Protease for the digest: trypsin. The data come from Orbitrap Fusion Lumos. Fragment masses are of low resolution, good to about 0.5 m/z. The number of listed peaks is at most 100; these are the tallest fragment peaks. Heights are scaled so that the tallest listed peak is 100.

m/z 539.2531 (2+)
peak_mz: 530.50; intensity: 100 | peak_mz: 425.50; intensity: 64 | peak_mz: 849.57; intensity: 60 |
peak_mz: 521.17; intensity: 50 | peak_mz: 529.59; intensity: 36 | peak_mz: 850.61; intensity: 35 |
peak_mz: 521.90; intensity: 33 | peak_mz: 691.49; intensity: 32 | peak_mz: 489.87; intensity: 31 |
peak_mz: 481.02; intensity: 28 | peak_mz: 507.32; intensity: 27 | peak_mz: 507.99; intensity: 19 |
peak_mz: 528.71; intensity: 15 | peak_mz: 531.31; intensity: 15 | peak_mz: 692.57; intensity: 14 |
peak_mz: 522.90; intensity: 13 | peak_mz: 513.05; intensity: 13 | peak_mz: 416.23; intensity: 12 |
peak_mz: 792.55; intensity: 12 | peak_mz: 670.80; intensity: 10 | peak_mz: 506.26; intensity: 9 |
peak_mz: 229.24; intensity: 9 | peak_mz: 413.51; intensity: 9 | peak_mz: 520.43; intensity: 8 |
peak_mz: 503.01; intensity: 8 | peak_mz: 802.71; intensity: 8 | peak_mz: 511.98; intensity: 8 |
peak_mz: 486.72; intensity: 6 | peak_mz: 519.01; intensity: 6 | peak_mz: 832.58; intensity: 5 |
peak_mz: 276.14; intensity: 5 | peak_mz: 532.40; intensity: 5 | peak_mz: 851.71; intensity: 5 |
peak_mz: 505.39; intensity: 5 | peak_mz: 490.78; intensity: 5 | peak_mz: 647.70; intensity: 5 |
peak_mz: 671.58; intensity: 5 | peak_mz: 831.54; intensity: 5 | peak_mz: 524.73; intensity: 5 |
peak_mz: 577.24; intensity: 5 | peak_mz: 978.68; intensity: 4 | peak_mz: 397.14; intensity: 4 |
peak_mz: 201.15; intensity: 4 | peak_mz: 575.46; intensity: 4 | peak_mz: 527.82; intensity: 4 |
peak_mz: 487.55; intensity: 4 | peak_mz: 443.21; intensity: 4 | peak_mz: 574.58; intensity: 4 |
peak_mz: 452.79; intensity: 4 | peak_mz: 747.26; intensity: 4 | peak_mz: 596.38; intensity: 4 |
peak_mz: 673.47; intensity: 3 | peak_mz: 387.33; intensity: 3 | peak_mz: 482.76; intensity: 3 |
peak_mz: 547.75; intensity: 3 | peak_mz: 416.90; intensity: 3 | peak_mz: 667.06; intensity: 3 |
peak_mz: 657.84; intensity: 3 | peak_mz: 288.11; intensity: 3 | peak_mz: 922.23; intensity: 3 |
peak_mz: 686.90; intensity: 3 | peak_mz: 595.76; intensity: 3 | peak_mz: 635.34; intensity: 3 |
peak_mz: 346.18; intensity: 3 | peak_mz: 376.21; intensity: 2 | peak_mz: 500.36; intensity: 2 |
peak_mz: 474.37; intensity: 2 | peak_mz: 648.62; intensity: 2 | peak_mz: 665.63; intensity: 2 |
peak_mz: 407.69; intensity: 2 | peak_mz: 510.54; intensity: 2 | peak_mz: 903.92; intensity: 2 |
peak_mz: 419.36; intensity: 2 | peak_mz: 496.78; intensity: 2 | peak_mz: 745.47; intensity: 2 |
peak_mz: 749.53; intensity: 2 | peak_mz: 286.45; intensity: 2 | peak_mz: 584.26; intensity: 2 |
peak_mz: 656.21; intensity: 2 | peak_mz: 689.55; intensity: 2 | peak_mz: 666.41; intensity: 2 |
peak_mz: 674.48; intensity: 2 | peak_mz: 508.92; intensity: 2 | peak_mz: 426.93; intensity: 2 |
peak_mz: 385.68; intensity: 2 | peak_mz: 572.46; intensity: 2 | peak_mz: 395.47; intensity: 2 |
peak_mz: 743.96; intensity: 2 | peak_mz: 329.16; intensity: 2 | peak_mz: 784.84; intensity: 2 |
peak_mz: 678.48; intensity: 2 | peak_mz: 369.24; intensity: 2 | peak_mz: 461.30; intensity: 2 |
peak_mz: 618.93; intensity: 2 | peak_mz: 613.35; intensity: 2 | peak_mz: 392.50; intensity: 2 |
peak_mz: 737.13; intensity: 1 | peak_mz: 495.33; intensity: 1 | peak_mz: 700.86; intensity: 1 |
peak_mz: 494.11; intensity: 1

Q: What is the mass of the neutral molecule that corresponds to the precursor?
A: 1076.492 Da, i.e. (m/z − 1.00728) × 2.

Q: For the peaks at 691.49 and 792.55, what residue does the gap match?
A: The interval measures 101.06 and matches threonine (T), residue mass 101.05.

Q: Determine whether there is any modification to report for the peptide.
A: Negative.

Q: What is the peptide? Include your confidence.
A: VEGTYDHTR
Certainty: almost certain, 99%

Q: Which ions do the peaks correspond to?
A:
413.51 → y(3)
691.49 → y(5)
792.55 → y(6)
849.57 → y(7)
425.50 → y(7)^2
978.68 → y(8)
489.87 → y(8)^2
229.24 → b(2)
387.33 → b(4)
673.47 → y(5)-18
831.54 → y(7)-18
832.58 → y(7)-17
481.02 → y(8)-18^2
530.50 → p-18^2
692.57 → y(5) iso1
850.61 → y(7) iso1